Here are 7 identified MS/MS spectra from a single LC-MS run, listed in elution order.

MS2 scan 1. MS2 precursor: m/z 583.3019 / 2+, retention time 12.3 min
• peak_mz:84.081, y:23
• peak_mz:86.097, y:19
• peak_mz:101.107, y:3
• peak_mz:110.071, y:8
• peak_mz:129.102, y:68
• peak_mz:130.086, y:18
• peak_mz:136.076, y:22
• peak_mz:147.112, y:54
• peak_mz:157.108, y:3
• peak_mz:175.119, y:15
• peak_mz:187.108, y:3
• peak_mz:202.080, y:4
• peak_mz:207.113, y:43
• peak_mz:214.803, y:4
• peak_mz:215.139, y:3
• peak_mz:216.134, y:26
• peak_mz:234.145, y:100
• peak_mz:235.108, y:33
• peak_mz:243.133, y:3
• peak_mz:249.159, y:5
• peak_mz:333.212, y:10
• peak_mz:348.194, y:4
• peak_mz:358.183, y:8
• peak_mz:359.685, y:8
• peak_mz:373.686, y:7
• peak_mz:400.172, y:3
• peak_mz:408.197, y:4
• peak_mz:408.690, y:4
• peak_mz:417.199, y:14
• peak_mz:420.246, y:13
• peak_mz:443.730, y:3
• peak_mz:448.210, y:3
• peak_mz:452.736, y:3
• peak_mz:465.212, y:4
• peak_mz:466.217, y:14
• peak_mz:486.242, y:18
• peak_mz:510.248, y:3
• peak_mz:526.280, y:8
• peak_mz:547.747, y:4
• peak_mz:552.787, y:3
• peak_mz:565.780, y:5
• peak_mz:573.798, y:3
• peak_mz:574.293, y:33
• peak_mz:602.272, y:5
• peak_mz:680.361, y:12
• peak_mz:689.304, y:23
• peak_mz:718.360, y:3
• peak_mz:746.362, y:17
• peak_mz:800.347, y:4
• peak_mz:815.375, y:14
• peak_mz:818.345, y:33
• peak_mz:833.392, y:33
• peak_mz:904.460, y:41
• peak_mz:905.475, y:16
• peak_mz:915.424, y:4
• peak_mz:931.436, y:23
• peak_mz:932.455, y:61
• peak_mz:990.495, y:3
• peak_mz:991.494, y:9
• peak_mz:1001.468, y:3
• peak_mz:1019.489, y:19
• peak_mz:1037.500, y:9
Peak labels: 234.145 (y2), 129.102 (y1-H2O), 932.455 (b8), 147.112 (y1), 904.460 (a8), 574.293 (parent-H2O++), 833.392 (b7), 216.134 (y2-H2O), 84.081 (K-NH3 immonium), 136.076 (Y immonium), 1019.489 (b9), 130.086 (y1-NH3), 486.242 (b4), 746.362 (b6), 815.375 (b7-H2O), 417.199 (b7++), 420.246 (y4), 680.361 (y6), 333.212 (y3), 991.494 (a9), 526.280 (y9++), 358.183 (b3), 373.686 (b6++), 408.197 (b7-H2O++), 915.424 (b8-NH3), 202.080 (b2), 187.108 (internal SV), 101.107 (K immonium), 718.360 (a6), 510.248 (b9++)
Candidate: NSRQPYSVSK [0.99]

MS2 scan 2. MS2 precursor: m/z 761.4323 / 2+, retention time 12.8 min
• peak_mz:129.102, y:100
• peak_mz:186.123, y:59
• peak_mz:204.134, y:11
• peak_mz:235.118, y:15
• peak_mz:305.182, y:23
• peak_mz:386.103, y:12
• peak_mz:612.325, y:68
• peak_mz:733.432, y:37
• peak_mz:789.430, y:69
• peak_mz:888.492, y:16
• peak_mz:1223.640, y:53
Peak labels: 129.102 (y1-H2O), 789.430 (y7), 612.325 (y11++), 186.123 (y2-H2O), 1223.640 (y11), 733.432 (b7), 305.182 (y3), 888.492 (y8), 235.118 (internal PH), 204.134 (y2)
Candidate: IGKPHTVPC[+57.0215]KVTGK [0.90]

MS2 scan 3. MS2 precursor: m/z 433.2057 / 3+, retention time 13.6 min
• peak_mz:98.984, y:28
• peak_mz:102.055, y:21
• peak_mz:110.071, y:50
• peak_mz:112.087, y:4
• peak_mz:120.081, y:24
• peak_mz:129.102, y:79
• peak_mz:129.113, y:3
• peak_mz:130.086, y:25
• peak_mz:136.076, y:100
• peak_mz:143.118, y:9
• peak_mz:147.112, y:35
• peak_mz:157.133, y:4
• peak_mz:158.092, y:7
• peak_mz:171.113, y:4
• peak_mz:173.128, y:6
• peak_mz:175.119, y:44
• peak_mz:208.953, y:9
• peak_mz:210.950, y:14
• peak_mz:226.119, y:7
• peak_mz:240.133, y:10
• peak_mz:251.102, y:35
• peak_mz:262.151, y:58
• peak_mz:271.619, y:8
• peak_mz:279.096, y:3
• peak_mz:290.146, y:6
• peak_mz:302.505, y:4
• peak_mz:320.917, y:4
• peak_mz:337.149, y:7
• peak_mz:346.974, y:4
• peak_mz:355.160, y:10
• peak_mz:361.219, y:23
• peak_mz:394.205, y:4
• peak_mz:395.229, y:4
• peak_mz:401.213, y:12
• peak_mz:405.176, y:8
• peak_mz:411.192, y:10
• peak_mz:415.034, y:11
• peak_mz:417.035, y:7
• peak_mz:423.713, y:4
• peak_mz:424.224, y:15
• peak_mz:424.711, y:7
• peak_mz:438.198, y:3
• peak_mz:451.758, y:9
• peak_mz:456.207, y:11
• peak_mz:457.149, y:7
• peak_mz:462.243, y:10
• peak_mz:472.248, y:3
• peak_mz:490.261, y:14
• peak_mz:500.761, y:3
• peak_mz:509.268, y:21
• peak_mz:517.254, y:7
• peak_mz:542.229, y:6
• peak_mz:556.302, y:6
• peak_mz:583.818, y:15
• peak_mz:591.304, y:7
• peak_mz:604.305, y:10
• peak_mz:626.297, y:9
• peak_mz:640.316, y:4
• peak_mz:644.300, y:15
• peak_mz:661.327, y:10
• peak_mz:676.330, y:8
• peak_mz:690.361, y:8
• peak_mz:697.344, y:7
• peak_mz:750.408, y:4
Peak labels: 136.076 (Y immonium), 262.151 (y2), 175.119 (y1), 361.219 (y3), 102.055 (a1), 644.300 (y6-NH3), 490.261 (y4), 456.207 (b4-H2O), 604.305 (y5), 240.133 (b2-H2O), 355.160 (b3-H2O), 661.327 (y6), 158.092 (y1-NH3), 112.087 (R-NH3 immonium), 129.113 (R immonium), 472.248 (y4-H2O)
Candidate: EKDTYGNEVSR [0.99]

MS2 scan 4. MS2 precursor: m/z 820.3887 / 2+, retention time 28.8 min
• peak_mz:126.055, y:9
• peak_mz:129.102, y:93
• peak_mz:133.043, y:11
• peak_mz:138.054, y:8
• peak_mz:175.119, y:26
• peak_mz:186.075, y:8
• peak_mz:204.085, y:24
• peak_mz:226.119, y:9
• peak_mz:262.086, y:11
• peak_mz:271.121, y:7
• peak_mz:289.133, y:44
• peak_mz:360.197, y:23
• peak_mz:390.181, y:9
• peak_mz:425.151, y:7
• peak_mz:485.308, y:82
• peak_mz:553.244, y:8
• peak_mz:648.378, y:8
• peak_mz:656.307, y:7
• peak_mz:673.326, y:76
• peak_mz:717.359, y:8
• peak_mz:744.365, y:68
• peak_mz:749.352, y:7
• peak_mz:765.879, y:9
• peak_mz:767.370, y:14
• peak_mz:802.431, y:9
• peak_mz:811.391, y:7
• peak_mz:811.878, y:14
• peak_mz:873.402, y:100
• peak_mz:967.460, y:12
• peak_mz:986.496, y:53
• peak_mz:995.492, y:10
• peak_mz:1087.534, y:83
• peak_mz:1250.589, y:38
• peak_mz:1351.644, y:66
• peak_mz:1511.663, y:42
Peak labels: 873.402 (y8), 1087.534 (y10), 673.326 (y6), 744.365 (y7), 1351.644 (y12), 986.496 (y9), 289.133 (b2), 1511.663 (y13), 1250.589 (y11), 175.119 (y1), 360.197 (y3), 811.878 (parent-NH3++), 767.370 (b6), 967.460 (b8), 262.086 (internal C[+57.0215]T), 133.043 (C(cam) immonium), 390.181 (b3), 553.244 (b4), 425.151 (internal C[+57.0215]TY), 749.352 (b6-H2O), 811.391 (parent-H2O++), 271.121 (b2-H2O), 656.307 (y6-NH3)
Candidate: KC[+57.0215]TYTIEAPSEGQR [0.99]

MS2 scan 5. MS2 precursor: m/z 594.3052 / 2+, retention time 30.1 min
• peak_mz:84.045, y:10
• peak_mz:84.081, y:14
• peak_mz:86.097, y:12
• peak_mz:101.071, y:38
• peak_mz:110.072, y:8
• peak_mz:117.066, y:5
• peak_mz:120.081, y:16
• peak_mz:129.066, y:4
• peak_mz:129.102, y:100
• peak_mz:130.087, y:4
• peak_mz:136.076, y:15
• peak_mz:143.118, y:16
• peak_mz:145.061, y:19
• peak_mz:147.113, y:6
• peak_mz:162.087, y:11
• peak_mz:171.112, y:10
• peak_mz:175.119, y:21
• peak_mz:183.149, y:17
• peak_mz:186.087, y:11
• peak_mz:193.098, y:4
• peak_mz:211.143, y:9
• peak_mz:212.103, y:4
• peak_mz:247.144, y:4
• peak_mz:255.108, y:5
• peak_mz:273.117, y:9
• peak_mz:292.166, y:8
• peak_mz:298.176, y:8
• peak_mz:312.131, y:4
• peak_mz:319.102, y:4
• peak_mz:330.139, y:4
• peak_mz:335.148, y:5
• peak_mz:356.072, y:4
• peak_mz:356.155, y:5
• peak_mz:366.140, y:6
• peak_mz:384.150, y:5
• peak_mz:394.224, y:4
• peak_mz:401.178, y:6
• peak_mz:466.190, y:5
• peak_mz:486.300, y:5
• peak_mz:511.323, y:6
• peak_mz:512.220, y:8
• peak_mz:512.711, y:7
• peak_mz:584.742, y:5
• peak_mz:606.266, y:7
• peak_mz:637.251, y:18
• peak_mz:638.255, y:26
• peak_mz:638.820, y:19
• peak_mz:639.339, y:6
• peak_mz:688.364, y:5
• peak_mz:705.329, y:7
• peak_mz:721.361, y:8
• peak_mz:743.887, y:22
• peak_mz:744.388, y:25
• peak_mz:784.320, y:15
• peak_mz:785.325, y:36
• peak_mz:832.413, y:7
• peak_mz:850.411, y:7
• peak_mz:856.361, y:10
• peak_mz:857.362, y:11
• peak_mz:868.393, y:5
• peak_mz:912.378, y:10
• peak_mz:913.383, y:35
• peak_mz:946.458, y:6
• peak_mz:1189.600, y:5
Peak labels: 175.119 (y1), 143.118 (a2), 86.097 (L/I immonium), 171.112 (b2), 832.413 (y8), 946.458 (y9), 486.300 (y4), 688.364 (y6)
Candidate: GIANGSSDTPLR [0.90]

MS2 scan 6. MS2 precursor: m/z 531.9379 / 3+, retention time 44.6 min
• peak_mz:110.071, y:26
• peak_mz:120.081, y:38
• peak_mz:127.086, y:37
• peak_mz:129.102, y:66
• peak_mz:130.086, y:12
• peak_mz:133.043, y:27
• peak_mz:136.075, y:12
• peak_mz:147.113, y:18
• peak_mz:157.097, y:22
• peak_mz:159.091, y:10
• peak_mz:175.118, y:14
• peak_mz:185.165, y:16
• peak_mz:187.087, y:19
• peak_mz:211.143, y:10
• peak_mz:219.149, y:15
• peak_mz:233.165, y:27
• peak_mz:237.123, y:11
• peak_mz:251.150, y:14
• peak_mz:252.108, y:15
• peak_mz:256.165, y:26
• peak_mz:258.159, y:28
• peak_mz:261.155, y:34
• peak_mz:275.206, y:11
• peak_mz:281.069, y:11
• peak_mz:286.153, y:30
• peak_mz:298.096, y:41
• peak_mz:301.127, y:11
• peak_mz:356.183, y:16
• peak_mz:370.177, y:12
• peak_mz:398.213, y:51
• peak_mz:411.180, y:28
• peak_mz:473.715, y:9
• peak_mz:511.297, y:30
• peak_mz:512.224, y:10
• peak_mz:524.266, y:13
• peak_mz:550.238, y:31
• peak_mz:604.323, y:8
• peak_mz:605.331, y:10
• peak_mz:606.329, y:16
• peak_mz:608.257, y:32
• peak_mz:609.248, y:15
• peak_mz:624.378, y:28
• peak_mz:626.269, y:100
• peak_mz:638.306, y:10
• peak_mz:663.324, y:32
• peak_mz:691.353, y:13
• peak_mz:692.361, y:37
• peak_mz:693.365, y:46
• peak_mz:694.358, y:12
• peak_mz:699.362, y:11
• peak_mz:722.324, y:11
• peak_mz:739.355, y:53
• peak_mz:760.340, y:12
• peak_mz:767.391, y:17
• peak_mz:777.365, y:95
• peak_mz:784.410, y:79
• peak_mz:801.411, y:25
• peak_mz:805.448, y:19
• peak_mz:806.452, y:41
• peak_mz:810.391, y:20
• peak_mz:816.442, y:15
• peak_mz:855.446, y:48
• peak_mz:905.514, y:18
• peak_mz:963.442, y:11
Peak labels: 626.269 (b5), 784.410 (y6), 129.102 (y1-H2O), 739.355 (b6), 398.213 (y3), 855.446 (y7), 298.096 (b2), 261.155 (y2), 608.257 (b5-H2O), 511.297 (y4), 411.180 (b3), 624.378 (y5), 133.043 (a1), 110.071 (H immonium), 810.391 (b7), 147.113 (y1), 767.391 (y6-NH3), 609.248 (b5-NH3), 252.108 (internal HN), 251.150 (internal HI), 524.266 (internal C[+57.0215]LLH), 370.177 (b6++), 130.086 (y1-NH3), 722.324 (b6-NH3), 512.224 (b4)
Candidate: C[+57.0215]HITNIAC[+57.0215]LLHNK [0.99]
Probable co-eluting peptide: VWNLTNC[+57.0215]R (2+, m/z 531.76): 175.118 (y1), 286.153 (b2), 550.238 (y4), 663.324 (y5), 777.365 (y6), 963.442 (y7)

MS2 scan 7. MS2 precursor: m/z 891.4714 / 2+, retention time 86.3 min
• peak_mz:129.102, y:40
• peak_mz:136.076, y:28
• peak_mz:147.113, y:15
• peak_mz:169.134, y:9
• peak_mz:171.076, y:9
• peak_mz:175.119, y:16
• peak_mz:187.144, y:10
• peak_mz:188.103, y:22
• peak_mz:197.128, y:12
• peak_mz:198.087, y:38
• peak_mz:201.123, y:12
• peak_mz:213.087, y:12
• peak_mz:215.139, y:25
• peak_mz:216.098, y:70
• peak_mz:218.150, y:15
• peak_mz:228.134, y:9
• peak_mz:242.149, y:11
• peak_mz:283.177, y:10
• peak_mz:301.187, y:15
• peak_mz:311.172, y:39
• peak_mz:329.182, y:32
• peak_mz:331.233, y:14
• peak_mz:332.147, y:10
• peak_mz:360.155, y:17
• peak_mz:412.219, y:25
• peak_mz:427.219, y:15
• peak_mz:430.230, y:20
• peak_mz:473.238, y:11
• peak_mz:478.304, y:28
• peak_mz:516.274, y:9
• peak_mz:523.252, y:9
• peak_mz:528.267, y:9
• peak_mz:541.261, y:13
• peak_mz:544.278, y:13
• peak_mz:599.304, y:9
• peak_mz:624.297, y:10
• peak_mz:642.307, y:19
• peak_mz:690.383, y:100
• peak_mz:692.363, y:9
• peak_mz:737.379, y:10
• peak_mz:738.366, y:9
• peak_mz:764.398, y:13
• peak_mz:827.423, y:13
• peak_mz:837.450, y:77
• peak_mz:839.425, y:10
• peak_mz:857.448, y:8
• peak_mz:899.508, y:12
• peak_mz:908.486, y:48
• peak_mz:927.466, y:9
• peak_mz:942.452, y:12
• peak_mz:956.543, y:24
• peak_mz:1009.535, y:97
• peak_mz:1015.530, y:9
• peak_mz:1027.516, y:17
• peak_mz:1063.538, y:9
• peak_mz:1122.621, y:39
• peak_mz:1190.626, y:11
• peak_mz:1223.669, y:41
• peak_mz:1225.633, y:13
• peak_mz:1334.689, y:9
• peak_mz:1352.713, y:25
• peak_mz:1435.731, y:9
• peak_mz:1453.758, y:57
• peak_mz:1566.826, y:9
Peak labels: 690.383 (y6), 1009.535 (y9), 837.450 (y7), 216.098 (b2), 1453.758 (y13), 908.486 (y8), 1223.669 (y11), 129.102 (y1-H2O), 1122.621 (y10), 311.172 (b3-H2O), 198.087 (b2-H2O), 329.182 (b3), 478.304 (y4), 215.139 (internal TI), 412.219 (b4-H2O), 1352.713 (y12), 188.103 (a2), 430.230 (b4), 642.307 (b6-H2O), 360.155 (internal FPD), 147.113 (y1), 218.150 (y2), 301.187 (a3), 331.233 (y3), 544.278 (internal PDFLA), 541.261 (b5-H2O), 201.123 (y2-NH3), 213.087 (internal PD), 197.128 (internal TI-H2O), 473.238 (internal PDFL), 187.144 (internal TI-CO), 332.147 (internal TET), 1334.689 (y12-H2O)
Candidate: NTITETLTAFPDFLAK [0.99]

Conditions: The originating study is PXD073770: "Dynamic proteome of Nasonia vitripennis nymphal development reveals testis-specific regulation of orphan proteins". The sample was sourced from Nasonia vitripennis. The proteins underwent trypsin digestion. The measurements were made on Q Exactive HF.